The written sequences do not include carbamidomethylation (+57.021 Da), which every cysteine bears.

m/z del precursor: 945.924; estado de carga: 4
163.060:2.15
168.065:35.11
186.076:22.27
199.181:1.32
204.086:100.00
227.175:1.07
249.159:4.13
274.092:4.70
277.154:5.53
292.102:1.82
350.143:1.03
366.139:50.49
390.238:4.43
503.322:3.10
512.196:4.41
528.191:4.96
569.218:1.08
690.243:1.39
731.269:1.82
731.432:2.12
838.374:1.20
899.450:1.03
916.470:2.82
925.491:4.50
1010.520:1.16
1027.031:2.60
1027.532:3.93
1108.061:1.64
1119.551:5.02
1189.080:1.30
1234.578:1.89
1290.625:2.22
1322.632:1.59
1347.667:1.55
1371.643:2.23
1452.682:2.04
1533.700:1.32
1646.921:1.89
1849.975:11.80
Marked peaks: 916.470 -> y9; 277.154 -> b2; 390.238 -> b3; 503.322 -> b4; 731.432 -> b6; 899.450 -> y9-NH3; 249.159 -> a2; 168.065 -> HexNAc-2H2O; 186.076 -> HexNAc-H2O; 204.086 -> HexNAc; 366.139 -> HexHexNAc; 512.196 -> HexHexNAcFuc; 528.191 -> Hex2HexNAc; 925.491 -> Y1^2+; 1027.031 -> Y2^2+; 1108.061 -> Y3^2+; 1189.080 -> Y4^2+; 1849.975 -> Y1; 199.181 -> int(II-CO); 227.175 -> int(II); 1027.532 -> Y2^2+ isotope
Possible peptides:
- YIIILDPAISGNETK plus an N-glycan near 2134 Da; its composition is open: 0.90

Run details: Protease for the digest: trypsin. Precursor fragmentation: HCD.